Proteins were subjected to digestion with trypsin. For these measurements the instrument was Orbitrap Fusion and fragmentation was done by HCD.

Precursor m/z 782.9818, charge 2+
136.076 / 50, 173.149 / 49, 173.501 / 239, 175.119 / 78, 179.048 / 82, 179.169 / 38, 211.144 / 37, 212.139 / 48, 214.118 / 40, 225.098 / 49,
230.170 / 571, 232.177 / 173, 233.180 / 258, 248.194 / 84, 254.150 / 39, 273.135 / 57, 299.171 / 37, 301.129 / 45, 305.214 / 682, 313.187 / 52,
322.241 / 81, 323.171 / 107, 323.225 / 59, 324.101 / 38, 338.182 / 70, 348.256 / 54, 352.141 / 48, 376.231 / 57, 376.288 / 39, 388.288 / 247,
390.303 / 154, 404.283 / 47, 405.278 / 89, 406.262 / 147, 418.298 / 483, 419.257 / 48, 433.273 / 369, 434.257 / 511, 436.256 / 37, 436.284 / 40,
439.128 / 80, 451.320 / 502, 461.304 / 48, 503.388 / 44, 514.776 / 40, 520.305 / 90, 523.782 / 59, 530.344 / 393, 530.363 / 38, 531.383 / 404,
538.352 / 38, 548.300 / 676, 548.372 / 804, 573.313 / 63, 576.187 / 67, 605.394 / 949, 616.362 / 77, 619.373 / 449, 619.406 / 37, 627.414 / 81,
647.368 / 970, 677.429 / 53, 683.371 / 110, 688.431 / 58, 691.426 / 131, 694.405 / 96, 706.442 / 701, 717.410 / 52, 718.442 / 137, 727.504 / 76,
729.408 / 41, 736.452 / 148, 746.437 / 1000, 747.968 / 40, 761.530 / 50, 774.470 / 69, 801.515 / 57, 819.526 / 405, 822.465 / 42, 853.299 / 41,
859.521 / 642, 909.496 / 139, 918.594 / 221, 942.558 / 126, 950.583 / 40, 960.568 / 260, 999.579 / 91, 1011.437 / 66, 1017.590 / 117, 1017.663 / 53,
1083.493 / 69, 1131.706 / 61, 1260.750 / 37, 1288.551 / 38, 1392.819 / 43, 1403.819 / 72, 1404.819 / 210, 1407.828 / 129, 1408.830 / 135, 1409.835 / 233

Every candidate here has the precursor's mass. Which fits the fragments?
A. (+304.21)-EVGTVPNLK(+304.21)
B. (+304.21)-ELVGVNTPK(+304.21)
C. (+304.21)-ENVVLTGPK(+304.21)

Best fit: C
Totals of matched b and y ions: 3 for A, 5 for B and 15 for C.

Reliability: 99%
Fragment assignments:
m/z 214.12: internal-NV
m/z 305.21: intact tag
m/z 313.19: internal-NVV
m/z 406.26: a1
m/z 434.26: b1
m/z 451.32: y1
m/z 520.31: a2
m/z 530.36: y2-H2O
m/z 548.30: b2
m/z 548.37: y2
m/z 605.39: y3
m/z 619.37: a3
m/z 647.37: b3
m/z 688.43: y4-H2O
m/z 706.44: y4
m/z 718.44: a4
m/z 729.41: b4-NH3
m/z 746.44: b4
m/z 774.47: prec-NH3++
m/z 801.52: y5-H2O
m/z 819.53: y5
m/z 859.52: b5
m/z 918.59: y6
m/z 942.56: b6-H2O
m/z 960.57: b6
m/z 999.58: b7-H2O
m/z 1017.59: b7
m/z 1017.66: y7
m/z 1131.71: y8